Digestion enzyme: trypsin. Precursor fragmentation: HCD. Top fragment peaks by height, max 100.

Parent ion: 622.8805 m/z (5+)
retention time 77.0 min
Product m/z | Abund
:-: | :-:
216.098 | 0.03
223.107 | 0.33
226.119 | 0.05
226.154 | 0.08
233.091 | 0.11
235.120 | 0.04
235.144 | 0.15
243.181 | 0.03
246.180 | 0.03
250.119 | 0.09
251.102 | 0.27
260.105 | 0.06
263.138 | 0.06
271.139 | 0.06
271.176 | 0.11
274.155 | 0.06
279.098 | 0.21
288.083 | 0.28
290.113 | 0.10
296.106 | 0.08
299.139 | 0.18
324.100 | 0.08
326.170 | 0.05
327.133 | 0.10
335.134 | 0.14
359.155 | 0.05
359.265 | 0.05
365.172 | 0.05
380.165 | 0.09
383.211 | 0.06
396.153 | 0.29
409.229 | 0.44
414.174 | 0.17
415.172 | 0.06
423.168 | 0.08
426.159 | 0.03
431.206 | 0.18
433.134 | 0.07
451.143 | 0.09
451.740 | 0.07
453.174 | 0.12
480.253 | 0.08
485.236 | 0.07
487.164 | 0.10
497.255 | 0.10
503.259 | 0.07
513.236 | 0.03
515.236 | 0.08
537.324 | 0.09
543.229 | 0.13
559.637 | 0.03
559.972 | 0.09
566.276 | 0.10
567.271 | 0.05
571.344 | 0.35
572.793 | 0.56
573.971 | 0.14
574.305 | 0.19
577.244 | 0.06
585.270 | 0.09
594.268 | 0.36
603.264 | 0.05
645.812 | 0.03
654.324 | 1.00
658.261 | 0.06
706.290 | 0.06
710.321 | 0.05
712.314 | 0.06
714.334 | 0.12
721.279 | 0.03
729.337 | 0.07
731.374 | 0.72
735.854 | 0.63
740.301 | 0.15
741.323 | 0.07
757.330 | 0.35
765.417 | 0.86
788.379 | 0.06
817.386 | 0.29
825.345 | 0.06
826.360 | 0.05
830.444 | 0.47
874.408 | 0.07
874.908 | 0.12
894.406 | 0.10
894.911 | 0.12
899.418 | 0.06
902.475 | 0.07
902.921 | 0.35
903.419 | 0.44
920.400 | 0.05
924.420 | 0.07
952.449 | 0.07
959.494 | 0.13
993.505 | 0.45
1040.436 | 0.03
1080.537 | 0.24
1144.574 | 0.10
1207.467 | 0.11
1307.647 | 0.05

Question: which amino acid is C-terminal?
The residue is arginine (R).

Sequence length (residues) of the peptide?
Length: 25 residues.

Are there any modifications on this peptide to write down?
Yes. To report: carbamylation on the N-terminus and carbamidomethylation on C3.

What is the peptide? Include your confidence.
[Carbamyl]-KVC[Carbamidomethyl]YYYDGDVGNYYYGQGHPMKPHR 0.99

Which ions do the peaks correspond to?
int(KP) = 226.154 | int(HP) = 235.120 | a2+ = 243.181 | int(YD-CO) = 251.102 | int(VC[Carbamidomethyl]) = 260.105 | int(VGN) = 271.139 | b2+ = 271.176 | int(YD) = 279.098 | int(DGD) = 288.083 | int(C[Carbamidomethyl]Y-CO) = 296.106 | int(YY-CO) = 299.139 | int(C[Carbamidomethyl]Y) = 324.100 | y5-NH3++ = 326.170 | int(YY) = 327.133 | int(GNY) = 335.134 | int(GQGH) = 380.165 | y6++ = 383.211 | y3+ = 409.229 | b3-NH3+ = 414.174 | int(VC[Carbamidomethyl]Y) = 423.168 | b3+ = 431.206 | int(YDGD) = 451.143 | y7++ = 451.740 | y8++ = 480.253 | int(C[Carbamidomethyl]YY) = 487.164 | y4+ = 537.324 | a4+ = 566.276 | y10++ = 572.793 | b4-NH3+ = 577.244 | b4+ = 594.268 | y11-NH3++ = 645.812 | y11++ = 654.324 | a5+ = 729.337 | y12++ = 735.854 | b5-NH3+ = 740.301 | b5+ = 757.330 | y6+ = 765.417 | y13++ = 817.386 | y14++ = 874.408 | y14++ iso1 = 874.908 | y15-NH3++ = 894.406 | y15-NH3++ iso1 = 894.911 | y7+ = 902.475 | y15++ = 902.921 | y15++ iso1 = 903.419 | b6+ = 920.400 | y16++ = 952.449 | y8+ = 959.494 | y10+ = 1144.574 | b9+ = 1207.467 | y11+ = 1307.647

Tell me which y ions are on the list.
y3, y4, y6, y7, y8, y10, y11, y12, y13, y14, y15 and y16.

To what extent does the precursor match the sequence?
The m/z should be 622.8793 in theory, so the error is +2.0 ppm.

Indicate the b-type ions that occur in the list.
b2, b3, b4, b5, b6 and b9.

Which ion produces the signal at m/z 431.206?
The ion b3+ accounts for m/z 431.206: the first 3 residues (KVC), charge 1+.